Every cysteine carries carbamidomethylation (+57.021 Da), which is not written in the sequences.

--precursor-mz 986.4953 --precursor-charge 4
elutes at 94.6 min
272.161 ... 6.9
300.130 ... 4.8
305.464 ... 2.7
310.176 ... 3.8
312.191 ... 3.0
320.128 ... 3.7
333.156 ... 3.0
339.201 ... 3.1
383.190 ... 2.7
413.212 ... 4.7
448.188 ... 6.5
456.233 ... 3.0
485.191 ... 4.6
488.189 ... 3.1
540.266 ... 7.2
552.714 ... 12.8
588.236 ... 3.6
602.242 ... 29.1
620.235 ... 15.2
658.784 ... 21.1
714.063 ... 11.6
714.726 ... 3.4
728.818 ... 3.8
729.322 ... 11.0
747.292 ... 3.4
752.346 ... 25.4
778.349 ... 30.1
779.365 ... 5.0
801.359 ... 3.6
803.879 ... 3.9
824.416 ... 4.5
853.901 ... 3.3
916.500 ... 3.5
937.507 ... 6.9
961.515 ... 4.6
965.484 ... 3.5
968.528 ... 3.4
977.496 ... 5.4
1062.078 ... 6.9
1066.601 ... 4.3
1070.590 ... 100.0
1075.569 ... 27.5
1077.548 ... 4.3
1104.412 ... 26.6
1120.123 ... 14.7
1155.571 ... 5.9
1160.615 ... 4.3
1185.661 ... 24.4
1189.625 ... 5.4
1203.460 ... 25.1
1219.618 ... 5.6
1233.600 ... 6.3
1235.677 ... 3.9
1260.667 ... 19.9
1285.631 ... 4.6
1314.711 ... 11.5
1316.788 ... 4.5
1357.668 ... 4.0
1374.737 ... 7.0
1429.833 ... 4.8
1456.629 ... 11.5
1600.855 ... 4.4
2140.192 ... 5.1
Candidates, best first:
  M[Oxidation]TAQGDPEEEVIGTVMVPGSQNNLLLKPLLPDTEYK, probability 0.90
PTMs: oxidation on M1 | Formula: C172H280N42O59S2 | Monoisotopic mass: 3941.9642 Da | Explained intensity: 45% | Bond coverage: 11 of 35 | From protein: Collagen alpha-1(XIV) chain (COL14A1, Q05707) | Protein's organism: Homo sapiens | Neutral mass: 3941.952 Da
Ion assignments: 272.16 internal IGT, 310.18 y2, 320.13 b3, 448.19 b4, 485.19 internal PEEE, 540.27 y4, 620.24 b6, 714.06 y19 3+, 752.35 y6, 1062.08 y19-NH3 2+, 1070.59 y19 2+, 1075.57 y9, 1104.41 b10, 1120.12 y20 2+, 1429.83 y12, 1456.63 b14-H2O, 2140.19 y19

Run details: Source species: Homo sapiens. Proteomic comparison of early stage (IA/IB) lung adenocarcinoma tumor tissue with matched adjacent non-malignant lung tissue from current or former smokers, 38 paired samples. Each sample was analysed in triplicate LC-MS/MS runs in randomized blocks; proteins were related to clinicopathological variables and survival. Recorded for this sample: material: lung tissue; clinical group: lung adenocarcinoma tumor; method: nanoLC-MS/MS, Q Exactive Plus, data-dependent, label-free. Fragmentation by HCD.